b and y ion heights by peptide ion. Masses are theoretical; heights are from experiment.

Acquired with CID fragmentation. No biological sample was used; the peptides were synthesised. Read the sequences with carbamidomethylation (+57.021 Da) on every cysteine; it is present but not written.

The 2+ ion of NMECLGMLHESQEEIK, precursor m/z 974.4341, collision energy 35
375.133 (rel. 53) (b3)
389.239 (rel. 27) (y3)
500.241 (rel. 67) (y8++)
518.282 (rel. 120) (y4)
535.164 (rel. 93) (b4)
543.730 (rel. 40) (b9++)
556.783 (rel. 40) (y9++)
608.251 (rel. 80) (b10++)
622.303 (rel. 13) (y10++)
646.341 (rel. 53) (y5)
648.248 (rel. 67) (b5)
650.814 (rel. 27) (y11++)
705.269 (rel. 53) (b6)
707.356 (rel. 40) (y12++)
715.797 (rel. 67) (b12++)
733.373 (rel. 360) (y6)
780.318 (rel. 67) (b13++)
787.371 (rel. 360) (y13++)
836.310 (rel. 133) (b7)
844.839 (rel. 320) (b14++)
851.892 (rel. 173) (y14++)
862.415 (rel. 440) (y7)
901.381 (rel. 173) (b15++)
917.413 (rel. 240) (y15++)
949.394 (rel. 160) (b8)
999.474 (rel. 960) (y8)
1086.453 (rel. 280) (b9)
1112.558 (rel. 667) (y9)
1215.495 (rel. 320) (b10)
1243.599 (rel. 240) (y10)
1300.620 (rel. 1000) (y11)
1302.528 (rel. 120) (b11)
1413.704 (rel. 253) (y12)
1430.586 (rel. 120) (b12)
1559.629 (rel. 160) (b13)
1573.735 (rel. 147) (y13)
1688.671 (rel. 240) (b14)
1702.777 (rel. 53) (y14)
1801.755 (rel. 120) (b15)

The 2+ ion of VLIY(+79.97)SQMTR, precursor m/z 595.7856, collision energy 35
175.119 (rel. 10) (y1)
213.160 (rel. 140) (b2)
276.167 (rel. 50) (y2)
326.244 (rel. 60) (b3)
407.207 (rel. 80) (y3)
489.709 (rel. 1000) (y7++)
535.266 (rel. 50) (y4)
546.251 (rel. 180) (y8++)
569.273 (rel. 130) (b4)
622.298 (rel. 170) (y5)
656.305 (rel. 10) (b5)
784.364 (rel. 40) (b6)
865.327 (rel. 430) (y6)
915.405 (rel. 60) (b7)
978.411 (rel. 560) (y7)
1016.452 (rel. 30) (b8)

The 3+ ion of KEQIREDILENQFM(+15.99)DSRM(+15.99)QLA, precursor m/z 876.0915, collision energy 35
450.233 (rel. 267) (b7++)
478.233 (rel. 33) (y4)
506.775 (rel. 133) (b8++)
563.317 (rel. 267) (b9++)
565.752 (rel. 67) (y9++)
627.838 (rel. 267) (b10++)
629.781 (rel. 67) (y10++)
634.334 (rel. 167) (y5)
655.389 (rel. 67) (b5)
684.859 (rel. 200) (b11++)
686.803 (rel. 67) (y11++)
721.366 (rel. 433) (y6)
748.889 (rel. 633) (b12++)
751.324 (rel. 100) (y12++)
784.431 (rel. 67) (b6)
822.423 (rel. 767) (b13++)
836.393 (rel. 333) (y7)
864.408 (rel. 233) (y14++)
895.941 (rel. 100) (b14++)
899.458 (rel. 200) (b7)
921.922 (rel. 167) (y15++)
953.454 (rel. 1000) (b15++)
983.428 (rel. 300) (y8)
986.443 (rel. 33) (y16++)
996.970 (rel. 67) (b16++)
1012.542 (rel. 167) (b8)
1064.494 (rel. 33) (y17++)
1075.021 (rel. 367) (b17++)
1125.626 (rel. 167) (b9)
1130.497 (rel. 333) (y9)
1148.538 (rel. 333) (b18++)
1185.065 (rel. 133) (y19++)
1212.568 (rel. 433) (b19++)
1249.586 (rel. 300) (y20++)
1254.669 (rel. 200) (b10)
1258.555 (rel. 67) (y10)
1368.712 (rel. 100) (b11)
1372.598 (rel. 133) (y11)
1501.641 (rel. 33) (y12)